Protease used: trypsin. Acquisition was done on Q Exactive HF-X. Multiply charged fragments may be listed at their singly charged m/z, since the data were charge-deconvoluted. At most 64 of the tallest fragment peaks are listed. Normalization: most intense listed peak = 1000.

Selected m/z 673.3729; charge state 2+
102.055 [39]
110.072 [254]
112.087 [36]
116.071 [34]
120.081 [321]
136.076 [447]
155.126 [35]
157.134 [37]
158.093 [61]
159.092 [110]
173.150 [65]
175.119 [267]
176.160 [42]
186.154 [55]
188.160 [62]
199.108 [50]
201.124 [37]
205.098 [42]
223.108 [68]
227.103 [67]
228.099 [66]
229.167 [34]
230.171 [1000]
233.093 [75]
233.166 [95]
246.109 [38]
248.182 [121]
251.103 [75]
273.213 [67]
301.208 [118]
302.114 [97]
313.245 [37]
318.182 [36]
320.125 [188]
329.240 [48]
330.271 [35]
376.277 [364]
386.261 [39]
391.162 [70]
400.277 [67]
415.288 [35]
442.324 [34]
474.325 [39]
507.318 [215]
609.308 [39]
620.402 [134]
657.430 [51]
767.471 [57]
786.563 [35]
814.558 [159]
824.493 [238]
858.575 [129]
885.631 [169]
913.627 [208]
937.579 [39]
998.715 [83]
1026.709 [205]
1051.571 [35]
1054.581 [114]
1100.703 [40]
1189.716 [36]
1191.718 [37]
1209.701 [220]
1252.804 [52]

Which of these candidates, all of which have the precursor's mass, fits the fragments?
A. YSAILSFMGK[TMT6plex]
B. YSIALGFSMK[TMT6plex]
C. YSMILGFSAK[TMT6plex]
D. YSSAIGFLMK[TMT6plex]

Select D (YSSAIGFLMK[TMT6plex]). Match counts for b and y ions: 2 for A, 3 for B, 2 for C and 7 for D.

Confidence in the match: high
Ion assignments: 376.277 = y1 +K[TMT6plex], 507.318 = y2 +M, 620.402 = y3 +L, 767.471 = y4 +F, 824.493 = y5 +G, 937.579 = y6 +I, 251.103 = b2 +YS, 233.093 = b2-H2O, 320.125 = b3-H2O, 391.162 = b4-H2O, 223.108 = a2, 228.099 = internal SSA-H2O, 246.109 = internal SSA, 318.182 = internal IGF, 120.081 = imm F, 136.076 = imm Y, 230.171 = cleaved tag